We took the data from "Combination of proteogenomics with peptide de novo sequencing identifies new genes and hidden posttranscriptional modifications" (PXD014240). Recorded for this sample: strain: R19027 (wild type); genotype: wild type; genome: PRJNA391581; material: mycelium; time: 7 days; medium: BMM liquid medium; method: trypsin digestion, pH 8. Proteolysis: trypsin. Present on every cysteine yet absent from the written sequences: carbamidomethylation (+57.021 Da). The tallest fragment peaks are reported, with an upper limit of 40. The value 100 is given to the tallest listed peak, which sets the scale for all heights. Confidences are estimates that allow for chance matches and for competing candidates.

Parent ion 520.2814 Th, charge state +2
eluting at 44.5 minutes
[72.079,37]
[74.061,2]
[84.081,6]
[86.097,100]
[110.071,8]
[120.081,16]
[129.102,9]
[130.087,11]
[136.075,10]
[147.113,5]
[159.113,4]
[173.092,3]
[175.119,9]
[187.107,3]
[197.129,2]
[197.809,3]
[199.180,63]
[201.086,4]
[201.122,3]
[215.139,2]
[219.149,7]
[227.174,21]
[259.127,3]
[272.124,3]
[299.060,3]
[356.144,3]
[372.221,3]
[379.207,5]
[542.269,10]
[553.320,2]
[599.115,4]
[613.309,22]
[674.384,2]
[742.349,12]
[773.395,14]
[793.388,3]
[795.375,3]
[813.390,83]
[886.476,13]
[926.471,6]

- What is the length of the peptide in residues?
  9 amino acid residues.

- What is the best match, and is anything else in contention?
  LIAEAYGFR
Confidence: 0.99
Next best: n/a

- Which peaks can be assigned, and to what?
  immonium L/I (86.097) | immonium F (120.081) | immonium Y (136.075) | int. AE-CO (173.092) | y1 (175.119) | a2 (199.180) | int. AE (201.086) | b2 (227.174) | int. AEA (272.124) | y3 (379.207) | y4 (542.269) | y5 (613.309) | y6 (742.349) | y7-H2O (795.375) | y7 (813.390) | y8 (926.471)

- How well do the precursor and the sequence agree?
  The calculated m/z is 520.2822, so the error is -1.5 ppm.